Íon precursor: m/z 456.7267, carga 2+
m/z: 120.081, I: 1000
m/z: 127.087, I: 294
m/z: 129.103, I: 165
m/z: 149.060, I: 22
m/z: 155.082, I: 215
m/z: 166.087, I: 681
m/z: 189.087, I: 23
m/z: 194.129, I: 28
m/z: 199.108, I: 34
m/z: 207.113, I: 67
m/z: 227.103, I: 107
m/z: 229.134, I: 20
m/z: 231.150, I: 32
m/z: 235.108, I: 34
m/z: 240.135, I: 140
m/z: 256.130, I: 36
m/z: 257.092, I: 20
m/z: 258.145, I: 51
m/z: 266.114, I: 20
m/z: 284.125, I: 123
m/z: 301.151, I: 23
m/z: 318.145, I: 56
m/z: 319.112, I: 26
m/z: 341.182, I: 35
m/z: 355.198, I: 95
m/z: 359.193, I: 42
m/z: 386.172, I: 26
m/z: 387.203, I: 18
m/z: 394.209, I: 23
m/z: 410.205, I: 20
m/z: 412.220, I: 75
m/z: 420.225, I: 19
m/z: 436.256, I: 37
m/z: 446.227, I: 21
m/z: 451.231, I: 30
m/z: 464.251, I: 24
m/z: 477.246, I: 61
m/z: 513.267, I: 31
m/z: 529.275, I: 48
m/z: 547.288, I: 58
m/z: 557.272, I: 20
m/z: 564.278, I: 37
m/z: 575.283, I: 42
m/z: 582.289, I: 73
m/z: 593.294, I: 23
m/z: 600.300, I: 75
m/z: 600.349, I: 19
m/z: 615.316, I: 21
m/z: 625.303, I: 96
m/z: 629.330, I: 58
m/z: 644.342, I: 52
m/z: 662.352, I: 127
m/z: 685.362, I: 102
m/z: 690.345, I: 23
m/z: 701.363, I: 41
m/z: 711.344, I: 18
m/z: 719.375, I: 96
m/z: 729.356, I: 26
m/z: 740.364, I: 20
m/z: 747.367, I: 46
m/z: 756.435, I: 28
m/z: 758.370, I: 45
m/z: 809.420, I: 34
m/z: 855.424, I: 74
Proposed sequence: GPEKTSFF [99%]
PTMs: none
Chemical formula: C43H61N9O13
Calculated mass: 911.4389 Da
Precursor mass error: -0.0 ppm
Share of listed intensity explained: 73%
Bonds covered: 7 of 7
From protein: Large ribosomal subunit protein uL10 (rplp-0, Q93572)
Position in protein: 131-138
Observed mass: 911.439 Da
Residues the ladder does not order: none
Marked peaks:
m/z 120.081: Imm-F
m/z 127.087: a2
m/z 155.082: b2
m/z 166.087: y1
m/z 189.087: int. TS
m/z 199.108: int. PE-CO
m/z 207.113: int. SF-CO
m/z 227.103: int. PE
m/z 235.108: int. SF
m/z 240.135: int. EK-H2O
m/z 256.130: a3
m/z 258.145: int. EK
m/z 266.114: b3-H2O
m/z 284.125: b3
m/z 341.182: int. EKT-H2O
m/z 355.198: int. PEK
m/z 359.193: int. EKT
m/z 394.209: b4-H2O
m/z 412.220: b4
m/z 446.227: int. EKTS
m/z 464.251: int. KTSF
m/z 513.267: b5
m/z 582.289: b6-H2O
m/z 600.300: b6
m/z 629.330: y5
m/z 690.345: int. PEKTSF
m/z 719.375: a7
m/z 729.356: b7-H2O
m/z 740.364: y6-H2O
m/z 747.367: b7
m/z 758.370: y6
m/z 855.424: y7

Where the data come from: Species sampled: Caenorhabditis elegans. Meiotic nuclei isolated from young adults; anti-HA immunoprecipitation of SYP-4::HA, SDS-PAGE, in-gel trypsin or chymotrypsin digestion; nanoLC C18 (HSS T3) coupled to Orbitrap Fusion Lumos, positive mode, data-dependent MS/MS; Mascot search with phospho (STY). Proteins were proteolysed with chymotrypsin.